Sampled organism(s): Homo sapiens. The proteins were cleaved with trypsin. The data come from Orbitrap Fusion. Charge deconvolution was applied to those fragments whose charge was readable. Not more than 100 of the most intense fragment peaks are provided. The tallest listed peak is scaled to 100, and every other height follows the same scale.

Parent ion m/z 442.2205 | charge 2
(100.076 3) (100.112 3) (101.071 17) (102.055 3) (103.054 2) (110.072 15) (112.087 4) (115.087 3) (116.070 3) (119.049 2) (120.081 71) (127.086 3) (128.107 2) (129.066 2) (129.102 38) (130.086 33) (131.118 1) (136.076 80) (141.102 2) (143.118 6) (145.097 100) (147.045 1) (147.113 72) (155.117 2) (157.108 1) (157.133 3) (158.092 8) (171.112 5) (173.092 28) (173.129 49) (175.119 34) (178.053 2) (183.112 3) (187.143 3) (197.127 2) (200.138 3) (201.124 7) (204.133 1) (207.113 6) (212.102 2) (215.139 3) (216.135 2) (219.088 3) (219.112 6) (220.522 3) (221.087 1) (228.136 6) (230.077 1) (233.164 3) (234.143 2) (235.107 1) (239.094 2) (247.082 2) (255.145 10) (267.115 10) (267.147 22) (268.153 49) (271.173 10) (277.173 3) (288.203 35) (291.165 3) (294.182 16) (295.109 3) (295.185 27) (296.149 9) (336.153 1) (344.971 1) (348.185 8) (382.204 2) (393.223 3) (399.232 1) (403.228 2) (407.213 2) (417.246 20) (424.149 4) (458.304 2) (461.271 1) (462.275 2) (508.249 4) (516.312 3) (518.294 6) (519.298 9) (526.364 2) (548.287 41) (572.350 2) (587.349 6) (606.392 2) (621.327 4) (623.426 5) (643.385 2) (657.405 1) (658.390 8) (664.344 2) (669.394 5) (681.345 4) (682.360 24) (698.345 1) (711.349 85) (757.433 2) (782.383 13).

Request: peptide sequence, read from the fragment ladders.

The uncharged mass of the precursor at m/z 442.2205 (2+) is 882.426 Da.

y ions, from the C-terminus, starting at water plus a proton (19.018):
y1 175.119: +156.101 = R
y2 288.203: +113.084 = L/I
y3 417.246: +129.043 = E
y4 548.287: +131.041 = M
y5 711.349: +163.062 = Y
MH+ - last y ion: 172.08 = a mass that would fit A + T

b series, read from the N-terminus, starting from a proton (1.007):
b2 173.092: +172.085 = a mass that would fit A + T
b3 336.153: +163.061 = Y

What the steps support is [gap 172.085]YMELR; they leave the rest open. Each L may be isoleucine.

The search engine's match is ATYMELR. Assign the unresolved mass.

172.085: AT, 172.085 by calculation
Calculated mass 882.427 Da; observed 882.426 Da.

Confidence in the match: 95%
Fragment assignments: 102.055 Imm-E, 112.087 Imm-R-17, 136.076 Imm-Y, 145.097 a(2), 157.108 y(1)-18, 158.092 y(1)-17, 173.092 b(2), 175.119 y(1), 288.203 y(2), 336.153 b(3), 399.232 y(3)-18, 417.246 y(3), 548.287 y(4), 711.349 y(5)